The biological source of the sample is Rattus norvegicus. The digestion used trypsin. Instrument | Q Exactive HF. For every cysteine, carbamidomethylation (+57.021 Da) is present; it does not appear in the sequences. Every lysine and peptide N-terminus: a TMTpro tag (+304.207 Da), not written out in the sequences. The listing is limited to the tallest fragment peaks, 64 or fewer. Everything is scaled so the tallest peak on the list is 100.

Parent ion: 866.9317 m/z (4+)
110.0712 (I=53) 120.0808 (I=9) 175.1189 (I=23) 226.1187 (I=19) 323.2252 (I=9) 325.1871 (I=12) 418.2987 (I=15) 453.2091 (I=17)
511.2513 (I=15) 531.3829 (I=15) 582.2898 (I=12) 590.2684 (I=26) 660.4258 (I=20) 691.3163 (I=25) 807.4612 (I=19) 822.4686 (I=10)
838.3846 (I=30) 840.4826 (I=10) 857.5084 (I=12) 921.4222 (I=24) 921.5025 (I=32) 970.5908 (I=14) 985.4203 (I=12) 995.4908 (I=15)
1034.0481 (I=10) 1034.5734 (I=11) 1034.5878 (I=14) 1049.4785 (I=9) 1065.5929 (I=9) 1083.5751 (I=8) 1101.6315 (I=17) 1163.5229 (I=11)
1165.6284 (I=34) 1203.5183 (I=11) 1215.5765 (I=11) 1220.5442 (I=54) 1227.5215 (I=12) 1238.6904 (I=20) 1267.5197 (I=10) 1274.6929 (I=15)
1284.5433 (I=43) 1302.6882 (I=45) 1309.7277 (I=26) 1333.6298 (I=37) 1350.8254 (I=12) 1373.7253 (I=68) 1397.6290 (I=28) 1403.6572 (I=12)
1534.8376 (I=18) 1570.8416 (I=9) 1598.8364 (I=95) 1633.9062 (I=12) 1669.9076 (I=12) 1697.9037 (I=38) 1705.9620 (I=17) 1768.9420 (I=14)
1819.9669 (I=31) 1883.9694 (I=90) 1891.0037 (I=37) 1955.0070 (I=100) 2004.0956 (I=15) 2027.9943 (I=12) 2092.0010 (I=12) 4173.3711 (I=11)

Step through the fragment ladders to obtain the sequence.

The precursor has m/z 866.9317 and charge 4+, which gives a neutral mass of 3463.698 Da.

Here is the y series, read from the C-terminus and starting from water plus a proton (19.018):
y1 175.1189: +156.1011 = R
y3 453.2091: +278.0902 = a gap that fits D + Y, or F + M, or M + M(+15.99) (order open)
y4 590.2684: +137.0593 = H
y5 691.3163: +101.0479 = T
y6 838.3846: +147.0683 = F
y7 985.4203: +147.0357 = M(+15.99)
y9 1227.5215: +242.1012 = a gap that fits N + Q (order open)
y10 1284.5433: +57.0218 = G
y11 1397.6290: +113.0857 = L/I
y? 2092.0010: +694.3720 = residues not identified by this step
Step from the last y ion to MH+: 1372.70 = residues not identified by this step

For the b series, read from the N-terminus and start from a proton (1.007):
b1 418.2987: +417.2914 = L/I with the terminal +304.21
b2 531.3829: +113.0842 = L/I
b3 660.4258: +129.0429 = E
b4 807.4612: +147.0354 = M(+15.99)
b5 921.5025: +114.0413 = N
b6 1034.5878: +113.0853 = L/I
b7 1165.6284: +131.0406 = M
b8 1302.6882: +137.0598 = H
b9 1373.7253: +71.0371 = A
b11 1598.8364: +225.1111 = a gap that fits P + Q (order open)
b12 1697.9037: +99.0673 = V
b13 1768.9420: +71.0383 = A
b14 1883.9694: +115.0274 = D
b15 1955.0070: +71.0376 = A

From b 1955.0070, y 1397.6290 and the neutral mass: 113.08 = L/I

Reading, N- to C-terminus: LLEM[Oxidation]NLMHA[gap 225.1111]VADALLG[gap 242.1012]M[Oxidation]FTH[gap 278.0902]R (unresolved stretches are given as masses). Leu and Ile weigh the same, so both are written L.

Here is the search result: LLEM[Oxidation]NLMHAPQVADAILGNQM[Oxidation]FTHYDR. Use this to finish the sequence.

PQ accounts for the 225.1111 gap (calc. 225.111).
NQ accounts for the 242.1012 gap (calc. 242.102).
YD accounts for the 278.0902 gap (calc. 278.090).
Peptide mass: 3463.701 Da (calculated).

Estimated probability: 0.99
Fragment ions: y1 175.1189, y3 453.2091, y4 590.2684, y5 691.3163, y6 838.3846, y7 985.4203, y9 1227.5215, y10 1284.5433, y11 1397.6290, y18 2092.0010, b1 418.2987, b2 531.3829, b3 660.4258, b4 807.4612, b5 921.5025, b6 1034.5878, b7 1165.6284, b8 1302.6882, b9 1373.7253, b11 1598.8364, b12 1697.9037, b13 1768.9420, b14 1883.9694, b15 1955.0070, y7-CH4SO 921.4222, y8-CH4SO 1049.4785, y9-CH4SO 1163.5229, y10-CH4SO 1220.5442, y10-NH3 1267.5197, y11-CH4SO 1333.6298, y18-CH4SO 2027.9943, b5-CH4SO 857.5084, b6-CH4SO 970.5908, b7-CH4SO 1101.6315, b8-CH4SO 1238.6904, b9-CH4SO 1309.7277, b11-CH4SO 1534.8376, b12-CH4SO 1633.9062, b14-CH4SO 1819.9669, b15-CH4SO 1891.0037, b16-CH4SO 2004.0956, a8 1274.6929, a11 1570.8416, a12 1669.9076, int. PQ 226.1187, int. PQV 325.1871, int. PQVAD 511.2513, int. PQVADA 582.2898, immonium H 110.0712, immonium F 120.0808